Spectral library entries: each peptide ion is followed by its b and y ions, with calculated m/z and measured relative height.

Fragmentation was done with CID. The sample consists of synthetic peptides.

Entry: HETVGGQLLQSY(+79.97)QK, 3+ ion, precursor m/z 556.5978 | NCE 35
259.604:0.010 (y3++)
267.109:0.020 (b2+)
275.171:0.050 (y2+)
303.120:0.030 (y4++)
355.167:0.150 (b7++)
367.149:0.240 (y5++)
368.156:0.030 (b3+)
411.709:0.910 (b8++)
423.691:0.380 (y6++)
467.225:0.070 (b4+)
468.251:1.000 (b9++)
480.234:0.200 (y7++)
518.201:0.370 (y3+)
524.246:0.140 (b5+)
532.280:0.270 (b10++)
544.263:0.190 (y8++)
572.774:0.010 (y9++)
575.796:0.370 (b11++)
581.268:0.040 (b6+)
601.284:0.020 (y10++)
605.233:0.560 (y4+)
697.311:0.130 (b12++)
701.342:0.040 (y12++)
709.326:0.390 (b7+)
733.292:0.550 (y5+)
761.340:0.350 (b13++)
765.864:0.020 (y13++)
822.410:0.670 (b8+)
846.376:0.270 (y6+)
935.495:0.150 (b9+)
959.460:0.050 (y7+)
1063.553:0.020 (b10+)

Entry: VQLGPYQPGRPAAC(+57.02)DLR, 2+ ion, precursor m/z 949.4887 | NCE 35
288.203:0.270 (y2+)
341.218:0.020 (b3+)
403.230:0.030 (y3+)
508.259:0.010 (y9++)
548.799:0.020 (b10++)
556.785:0.010 (y10++)
563.261:0.040 (y4+)
620.814:0.030 (y11++)
632.844:0.020 (b12++)
634.298:0.030 (y5+)
658.356:0.030 (b6+)
668.362:0.030 (b13++)
702.346:0.010 (y12++)
705.335:0.020 (y6+)
750.872:0.090 (y13++)
779.383:0.080 (y14++)
786.414:0.050 (b7+)
802.388:0.350 (y7+)
805.891:0.020 (b15++)
835.925:0.090 (y15++)
862.433:0.030 (b16++)
883.467:0.040 (b8+)
899.954:0.010 (y16++)
940.489:0.310 (b9+)
1096.590:0.310 (b10+)
1112.563:0.060 (y10+)
1193.643:0.010 (b11+)
1264.680:0.020 (b12+)
1335.717:0.030 (b13+)
1495.747:0.020 (b14+)
1610.774:1.000 (b15+)
1723.858:0.080 (b16+)

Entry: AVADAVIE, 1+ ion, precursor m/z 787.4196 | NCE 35
242.150:0.020 (b3+)
261.145:0.010 (y2+)
357.177:0.120 (b4+)
428.214:0.230 (b5+)
431.250:0.010 (y4+)
527.282:0.960 (b6+)
546.277:0.030 (y5+)
617.314:0.040 (y6+)
640.366:1.000 (b7+)

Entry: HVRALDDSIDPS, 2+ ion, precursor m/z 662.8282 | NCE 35
203.103:0.180 (y2+)
318.130:0.100 (y3+)
404.209:0.040 (b7++)
431.214:0.020 (y4+)
447.725:0.030 (b8++)
504.267:0.040 (b9++)
518.246:0.030 (y5+)
561.781:1.000 (b10++)
577.357:0.060 (b5+)
610.307:0.090 (b11++)
633.273:0.040 (y6+)
692.384:0.070 (b6+)
807.411:0.110 (b7+)
894.443:0.020 (b8+)
1007.527:0.210 (b9+)
1088.522:0.050 (y10+)
1122.554:0.910 (b10+)
1187.590:0.010 (y11+)

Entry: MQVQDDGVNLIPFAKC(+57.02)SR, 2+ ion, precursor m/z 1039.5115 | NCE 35
359.175:0.020 (b3+)
422.182:0.020 (y3+)
550.277:0.030 (y4+)
602.260:0.030 (b5+)
621.314:0.030 (y5+)
681.372:0.020 (y12++)
717.287:0.060 (b6+)
738.885:0.020 (y13++)
768.382:0.020 (y6+)
774.309:0.020 (b7+)
796.398:0.010 (y14++)
860.428:0.030 (y15++)
865.435:1.000 (y7+)
873.377:0.030 (b8+)
909.962:0.080 (y16++)
952.456:0.030 (b17++)
973.991:0.020 (y17++)
978.519:0.140 (y8+)
987.420:0.020 (b9+)
1091.603:0.040 (y9+)
1100.504:0.070 (b10+)
1205.646:0.120 (y10+)
1213.588:0.120 (b11+)
1304.714:0.020 (y11+)
1361.736:0.210 (y12+)
1476.763:0.080 (y13+)
1591.790:0.030 (y14+)
1719.848:0.010 (y15+)

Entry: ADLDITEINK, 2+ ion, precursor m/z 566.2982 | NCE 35
187.071:0.065 (b2+)
261.156:0.196 (y2+)
300.155:0.120 (b3+)
302.669:0.011 (y5++)
359.211:0.033 (y6++)
374.240:0.141 (y3+)
415.182:0.304 (b4+)
473.266:0.239 (y8++)
503.282:0.304 (y4+)
528.266:0.620 (b5+)
530.780:0.098 (y9++)
604.330:1.000 (y5+)
629.314:0.185 (b6+)
717.414:0.489 (y6+)
758.357:0.098 (b7+)
832.441:0.543 (y7+)
871.441:0.315 (b8+)
945.525:0.228 (y8+)
985.484:0.076 (b9+)
1060.552:0.011 (y9+)

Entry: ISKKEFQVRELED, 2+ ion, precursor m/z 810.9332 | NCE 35
329.218:0.040 (b3+)
457.313:0.060 (b4+)
505.214:0.010 (y4+)
518.259:0.090 (y8++)
558.830:0.060 (b9++)
582.780:0.020 (y9++)
586.356:0.080 (b5+)
623.351:0.090 (b10++)
646.828:0.180 (y10++)
661.315:0.240 (y5+)
679.893:0.240 (b11++)
710.875:0.380 (y11++)
733.424:0.070 (b6+)
744.414:1.000 (b12++)
754.391:0.430 (y12++)
760.384:0.200 (y6+)
861.483:0.040 (b7+)
888.442:0.090 (y7+)
960.551:0.100 (b8+)
1035.510:0.310 (y8+)
1116.652:0.040 (b9+)
1164.553:0.370 (y9+)
1245.695:0.020 (b10+)
1292.648:0.190 (y10+)

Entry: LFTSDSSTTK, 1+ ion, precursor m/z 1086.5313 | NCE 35
349.208:0.090 (y3+)
362.207:0.040 (b3+)
436.240:0.220 (y4+)
449.239:0.020 (b4+)
523.272:1.000 (y5+)
564.266:0.110 (b5+)
638.299:0.270 (y6+)
651.298:0.110 (b6+)
725.331:0.350 (y7+)
738.330:0.070 (b7+)
826.379:0.670 (y8+)
839.378:0.060 (b8+)
940.426:0.100 (b9+)
973.447:0.150 (y9+)

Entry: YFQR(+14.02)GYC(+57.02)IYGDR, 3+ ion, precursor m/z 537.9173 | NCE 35
175.119:0.040 (y1+)
255.619:0.050 (y4++)
290.146:0.010 (y2+)
305.161:0.020 (b4++)
311.139:0.100 (b2+)
312.161:0.040 (y5++)
333.672:0.010 (b5++)
347.167:0.270 (y3+)
392.176:0.110 (y6++)
415.203:0.080 (b6++)
439.198:0.110 (b3+)
473.708:0.080 (y7++)
495.219:0.330 (b7++)
502.219:0.080 (y8++)
510.231:1.000 (y4+)
551.761:0.120 (b8++)
587.277:0.100 (y9++)
609.314:0.040 (b4+)
623.315:0.290 (y5+)
633.292:0.120 (b9++)
651.306:0.410 (y10++)
661.803:0.020 (b10++)
666.336:0.040 (b5+)
719.316:0.040 (b11++)
724.841:0.170 (y11++)
783.345:0.130 (y6+)
829.399:0.080 (b6+)
946.409:0.010 (y7+)
989.430:0.060 (b7+)
1102.514:0.040 (b8+)

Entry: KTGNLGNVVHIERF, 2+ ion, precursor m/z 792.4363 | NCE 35
322.187:0.150 (y2+)
401.214:0.020 (b4+)
451.230:0.240 (y3+)
510.783:0.020 (b10++)
514.298:0.070 (b5+)
535.791:0.060 (y9++)
564.314:0.320 (y4+)
567.325:0.020 (b11++)
571.320:0.030 (b6+)
592.333:0.060 (y10++)
631.846:0.040 (b12++)
649.354:0.040 (y11++)
677.865:0.270 (y12++)
685.363:0.050 (b7+)
701.373:1.000 (y5+)
709.897:0.470 (b13++)
728.389:0.710 (y13++)
784.431:0.190 (b8+)
800.441:0.510 (y6+)
883.500:0.240 (b9+)
899.510:0.210 (y7+)
1013.553:0.190 (y8+)
1020.559:0.190 (b10+)
1070.574:0.800 (y9+)
1133.643:0.180 (b11+)
1183.658:0.190 (y10+)
1262.685:0.120 (b12+)
1297.701:0.060 (y11+)
1354.723:0.160 (y12+)
1455.770:0.110 (y13+)

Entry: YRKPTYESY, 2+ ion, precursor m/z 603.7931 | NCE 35
182.081:0.100 (y1+)
269.113:0.250 (y2+)
320.172:0.230 (b2+)
323.687:0.010 (b5++)
398.156:0.020 (y3+)
405.219:0.080 (b6++)
448.267:0.400 (b3+)
469.740:0.630 (b7++)
513.256:1.000 (b8++)
522.261:0.770 (y8++)
545.319:0.040 (b4+)
561.219:0.050 (y4+)
646.367:0.070 (b5+)
662.267:0.010 (y5+)
759.320:0.210 (y6+)
809.430:0.430 (b6+)
887.415:0.140 (y7+)
938.473:0.600 (b7+)
1025.505:0.060 (b8+)
1043.516:0.030 (y8+)

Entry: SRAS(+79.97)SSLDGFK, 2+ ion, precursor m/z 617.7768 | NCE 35
351.203:0.050 (y3+)
466.230:0.010 (y4+)
471.190:0.030 (b9++)
544.724:0.020 (b10++)
569.208:1.000 (b5+)
579.314:0.010 (y5+)
753.378:0.020 (y7+)
884.351:0.030 (b8+)
1088.441:0.010 (b10+)